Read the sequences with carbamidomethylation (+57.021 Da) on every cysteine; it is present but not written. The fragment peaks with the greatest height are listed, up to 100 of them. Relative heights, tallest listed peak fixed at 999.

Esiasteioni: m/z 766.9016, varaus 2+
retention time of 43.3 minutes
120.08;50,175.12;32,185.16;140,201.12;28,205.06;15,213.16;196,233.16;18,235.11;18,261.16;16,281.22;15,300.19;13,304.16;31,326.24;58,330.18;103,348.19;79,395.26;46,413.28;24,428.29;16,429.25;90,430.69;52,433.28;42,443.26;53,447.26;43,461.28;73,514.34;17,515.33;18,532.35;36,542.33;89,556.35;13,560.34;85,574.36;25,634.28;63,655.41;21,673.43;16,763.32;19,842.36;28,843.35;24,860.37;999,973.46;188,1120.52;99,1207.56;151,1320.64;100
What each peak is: y1 +R at 175.12, y2 +E at 304.16, y6 at 634.28, y7 +E at 763.32, y8 +P at 860.37, y8++ at 430.69, y9 +I at 973.46, y10 +F at 1120.52, y11 +S at 1207.56, y12 +L at 1320.64, b2 +LV at 213.16, b3 +L at 326.24, b4 +S at 413.28, b5 +F at 560.34, b6 +I at 673.43, y8-H2O at 842.36, y8-NH3 at 843.35, b4-H2O at 395.26, b5-H2O at 542.33, b6-H2O at 655.41, a2 at 185.16, a5 at 532.35, int(LS) at 201.12, int(FI-CO) at 233.16, int(SF) at 235.11, int(FI) at 261.16, int(VLS) at 300.19, int(LSF-H2O) at 330.18, int(LSF) at 348.19, int(VLSF) at 447.26, int(LSFI) at 461.28, Imm-F at 120.08
Ranked matches: {"LVLSFIPEGSGEER": "almost certain, 99%"}
Mods: none
Molecular formula: C68H109N17O23
Calculated mass: 1531.7882 Da
Mass error: +0.3 ppm
Matched intensity: 91%
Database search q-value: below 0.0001

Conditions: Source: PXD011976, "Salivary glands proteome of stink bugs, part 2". In terms of species, the sample is from Nezara viridula. Sample conditions: material: salivary glands; sex and stage: mature female; extract: soluble protein extract, trypsin digest. Protein cleavage by trypsin. The measurements were made on Q Exactive Plus.